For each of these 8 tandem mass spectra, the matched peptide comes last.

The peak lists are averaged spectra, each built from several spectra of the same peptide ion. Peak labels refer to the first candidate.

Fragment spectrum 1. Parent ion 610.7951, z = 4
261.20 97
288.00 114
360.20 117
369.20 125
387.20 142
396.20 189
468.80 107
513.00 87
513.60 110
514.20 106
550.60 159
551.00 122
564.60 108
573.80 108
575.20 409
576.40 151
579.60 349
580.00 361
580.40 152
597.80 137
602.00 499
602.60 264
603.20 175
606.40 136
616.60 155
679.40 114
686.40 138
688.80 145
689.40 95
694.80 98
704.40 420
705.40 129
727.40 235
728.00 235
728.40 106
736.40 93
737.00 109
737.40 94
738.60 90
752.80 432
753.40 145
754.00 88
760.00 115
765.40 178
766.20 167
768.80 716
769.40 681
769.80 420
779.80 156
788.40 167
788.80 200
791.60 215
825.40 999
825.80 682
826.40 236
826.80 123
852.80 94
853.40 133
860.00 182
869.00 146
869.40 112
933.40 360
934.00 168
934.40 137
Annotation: 261.20: y2, 360.20: y3, 575.20: y5, 704.40: y6, 791.60: y7, 752.80: y13(2+), 788.40: y14(2+), 736.40: b6, 597.80: b10(2+), 768.80: b13(2+), 825.40: b14(2+), 869.00: b15(2+), 580.00: b15(3+), 933.40: b16(2+), 686.40: y6-H2O, 705.40: y6 iso1
Peptide call: VQHELEEAEERADISESQVNK
Match confidence: secure, 99%
Theoretical neutral mass: 2439.1514 Da; Explained intensity: 36%; Backbone bonds with an ion: 10 of 20

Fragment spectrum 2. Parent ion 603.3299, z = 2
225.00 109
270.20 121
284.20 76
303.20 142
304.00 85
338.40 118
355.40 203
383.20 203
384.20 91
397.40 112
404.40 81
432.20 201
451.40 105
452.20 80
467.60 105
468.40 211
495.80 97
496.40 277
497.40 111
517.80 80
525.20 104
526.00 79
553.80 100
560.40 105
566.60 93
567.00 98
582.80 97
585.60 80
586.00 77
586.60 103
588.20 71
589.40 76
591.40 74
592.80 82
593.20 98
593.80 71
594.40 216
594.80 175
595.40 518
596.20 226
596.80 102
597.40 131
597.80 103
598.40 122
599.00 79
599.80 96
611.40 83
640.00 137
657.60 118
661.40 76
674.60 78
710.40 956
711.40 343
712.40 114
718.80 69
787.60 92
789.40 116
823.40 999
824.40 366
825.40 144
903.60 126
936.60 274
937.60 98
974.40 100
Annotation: 303.20: y3, 432.20: y4, 595.40: y5, 710.40: y6, 823.40: y7, 936.60: y8, 553.80: y10(2+), 270.20: b3, 383.20: b4, 496.40: b5, 611.40: b6, 903.60: b8, 974.40: b9, 594.40: prec-H2O(2+), 497.40: b5 iso1, 711.40: y6 iso1, 824.40: y7 iso1, 937.60: y8 iso1
Peptide call: VGLLLDYEAGR
Match confidence: secure, 99%
Theoretical neutral mass: 1204.6452 Da; Explained intensity: 52%; Backbone bonds with an ion: 8 of 10

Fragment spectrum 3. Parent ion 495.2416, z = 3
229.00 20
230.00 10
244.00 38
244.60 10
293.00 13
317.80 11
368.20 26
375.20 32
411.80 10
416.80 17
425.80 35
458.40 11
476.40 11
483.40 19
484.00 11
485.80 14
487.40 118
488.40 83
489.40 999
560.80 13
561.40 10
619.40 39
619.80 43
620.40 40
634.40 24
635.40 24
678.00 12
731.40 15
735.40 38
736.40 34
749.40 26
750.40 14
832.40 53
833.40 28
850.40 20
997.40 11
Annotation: 487.40: y4, 634.40: y5, 735.40: y6, 368.20: y6(2+), 620.40: b5, 749.40: b6, 375.20: b6(2+), 850.40: b7, 425.80: b7(2+), 619.40: y10-H2O(2+), 832.40: b7-H2O, 489.40: prec-H2O(3+), 750.40: b6 iso1, 833.40: b7-H2O iso1
Peptide call: VEVEYETFPGWK
Match confidence: probable, 90%
Theoretical neutral mass: 1482.7031 Da; Explained intensity: 77%; Backbone bonds with an ion: 4 of 11

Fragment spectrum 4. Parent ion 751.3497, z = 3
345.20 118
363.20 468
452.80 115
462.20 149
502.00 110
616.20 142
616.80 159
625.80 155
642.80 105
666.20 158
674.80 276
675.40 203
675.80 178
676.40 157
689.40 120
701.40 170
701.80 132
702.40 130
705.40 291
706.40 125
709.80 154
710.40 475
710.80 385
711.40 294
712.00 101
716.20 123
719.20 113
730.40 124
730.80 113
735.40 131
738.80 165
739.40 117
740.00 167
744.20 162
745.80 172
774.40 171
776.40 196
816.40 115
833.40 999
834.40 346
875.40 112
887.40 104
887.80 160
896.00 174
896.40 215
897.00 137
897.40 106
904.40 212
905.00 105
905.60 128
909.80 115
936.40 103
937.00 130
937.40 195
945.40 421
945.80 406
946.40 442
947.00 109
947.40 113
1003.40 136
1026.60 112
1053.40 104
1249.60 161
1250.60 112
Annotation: 363.20: y3, 462.20: y4, 705.40: y6, 776.40: y7, 833.40: y8, 904.40: y9, 452.80: y9(2+), 1003.40: y10, 689.40: y14(2+), 875.40: b8, 1249.60: b12, 674.80: b13(2+), 710.40: b14(2+), 738.80: b15(2+), 774.40: b16(2+), 896.00: b18(2+), 945.40: b19(2+), 1053.40: b21(2+), 345.20: y3-H2O, 816.40: y8-NH3, 936.40: b19-H2O(2+), 706.40: y6 iso1, 834.40: y8 iso1, 1250.60: b12 iso1
Peptide call: TTDQANLMSDTAVAGANEVSEK
Match confidence: probable, 90%
Theoretical neutral mass: 2251.0274 Da; Explained intensity: 46%; Backbone bonds with an ion: 9 of 21

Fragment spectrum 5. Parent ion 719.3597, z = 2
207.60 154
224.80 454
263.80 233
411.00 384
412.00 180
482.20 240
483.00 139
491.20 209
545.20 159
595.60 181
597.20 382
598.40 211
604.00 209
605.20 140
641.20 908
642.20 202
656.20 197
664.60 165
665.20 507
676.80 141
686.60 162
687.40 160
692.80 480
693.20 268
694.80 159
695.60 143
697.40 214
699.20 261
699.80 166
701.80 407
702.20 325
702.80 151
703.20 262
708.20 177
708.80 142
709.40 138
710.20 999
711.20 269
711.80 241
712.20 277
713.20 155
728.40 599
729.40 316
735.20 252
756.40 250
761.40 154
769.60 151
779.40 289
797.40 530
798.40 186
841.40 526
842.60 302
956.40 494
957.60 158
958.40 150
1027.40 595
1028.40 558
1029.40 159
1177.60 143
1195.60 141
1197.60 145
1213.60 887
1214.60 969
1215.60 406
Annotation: 641.20: y7, 728.40: y8, 841.40: y9, 956.40: y10, 1027.40: y11, 1213.60: y12, 224.80: b2, 411.00: b3, 482.20: b4, 597.20: b5, 797.40: b7, 1195.60: y12-H2O, 779.40: b7-H2O, 642.20: y7 iso1, 729.40: y8 iso1, 798.40: b7 iso1, 842.60: y9 iso1, 957.60: y10 iso1
Peptide call: SHWADLSPGSGPVK
Match confidence: probable, 90%
Theoretical neutral mass: 1436.7048 Da; Explained intensity: 39%; Backbone bonds with an ion: 6 of 13

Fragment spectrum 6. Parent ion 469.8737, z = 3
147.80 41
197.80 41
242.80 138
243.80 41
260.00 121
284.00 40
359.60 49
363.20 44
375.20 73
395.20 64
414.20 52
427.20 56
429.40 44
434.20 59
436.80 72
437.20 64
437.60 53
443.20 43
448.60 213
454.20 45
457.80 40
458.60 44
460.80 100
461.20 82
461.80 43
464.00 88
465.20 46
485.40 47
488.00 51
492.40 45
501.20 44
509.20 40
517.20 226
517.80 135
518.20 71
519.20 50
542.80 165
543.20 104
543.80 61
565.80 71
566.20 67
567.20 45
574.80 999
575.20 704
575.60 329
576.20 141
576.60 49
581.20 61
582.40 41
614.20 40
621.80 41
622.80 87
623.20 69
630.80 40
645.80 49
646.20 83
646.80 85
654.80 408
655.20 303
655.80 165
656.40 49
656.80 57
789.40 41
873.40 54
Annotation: 363.20: y3, 434.20: y4, 581.20: y5, 789.40: y7, 395.20: y7(2+), 460.80: y8(2+), 517.20: y9(2+), 574.80: y10(2+), 654.80: y11(2+), 260.00: b2, 375.20: b3, 414.20: b7(2+), 630.80: b11(2+), 464.00: prec-H2O(3+)
Peptide call: VC[Carbamidomethyl]DLMAHM[Oxidation]ASKE
Match confidence: secure, 99%
Theoretical neutral mass: 1406.5992 Da; Explained intensity: 34%; Backbone bonds with an ion: 9 of 11

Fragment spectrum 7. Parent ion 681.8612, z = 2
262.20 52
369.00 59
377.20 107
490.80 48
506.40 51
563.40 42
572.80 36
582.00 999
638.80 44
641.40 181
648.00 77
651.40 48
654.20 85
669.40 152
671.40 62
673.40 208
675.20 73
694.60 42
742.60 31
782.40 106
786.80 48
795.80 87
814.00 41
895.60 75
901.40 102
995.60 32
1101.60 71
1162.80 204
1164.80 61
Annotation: 262.20: y2, 377.20: y3, 506.40: y4, 669.40: y5, 782.40: y6, 895.60: y7, 1162.80: y10, 582.00: y10(2+), 694.60: b7, 1101.60: b10, 651.40: y5-H2O, 563.40: b6-H2O
Peptide call: TVPAVIIYEDDK
Match confidence: secure, 99%
Theoretical neutral mass: 1361.7078 Da; Explained intensity: 60%; Backbone bonds with an ion: 7 of 11

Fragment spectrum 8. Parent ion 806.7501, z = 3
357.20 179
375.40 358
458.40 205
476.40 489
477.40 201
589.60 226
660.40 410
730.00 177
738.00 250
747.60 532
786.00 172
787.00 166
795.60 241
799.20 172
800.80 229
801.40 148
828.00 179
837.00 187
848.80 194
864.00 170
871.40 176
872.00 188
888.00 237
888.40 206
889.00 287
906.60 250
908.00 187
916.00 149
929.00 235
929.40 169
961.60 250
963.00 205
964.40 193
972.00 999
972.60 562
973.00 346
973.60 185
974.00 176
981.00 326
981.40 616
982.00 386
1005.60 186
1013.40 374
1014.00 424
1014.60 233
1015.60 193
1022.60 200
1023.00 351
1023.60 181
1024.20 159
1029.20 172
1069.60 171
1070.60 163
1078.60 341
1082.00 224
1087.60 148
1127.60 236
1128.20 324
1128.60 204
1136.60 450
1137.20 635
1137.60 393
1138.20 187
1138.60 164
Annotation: 375.40: y3, 476.40: y4, 589.60: y5, 660.40: y6, 747.60: y7, 961.60: y9, 738.00: y14(2+), 888.00: y17(2+), 981.40: y19(2+), 458.40: b5, 786.00: b16(2+), 972.00: b20(2+), 1023.00: b21(2+), 1136.60: b23(2+), 477.40: y4 iso1
Peptide call: SAVSISVDNAAQAQDLTSALTEVK
Match confidence: probable, 90%
Theoretical neutral mass: 2417.2286 Da; Explained intensity: 33%; Backbone bonds with an ion: 11 of 23

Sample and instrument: Species of origin: Danio rerio. MS2 fragmentation method: CID. Fragment m/z values are accurate only to about 0.5.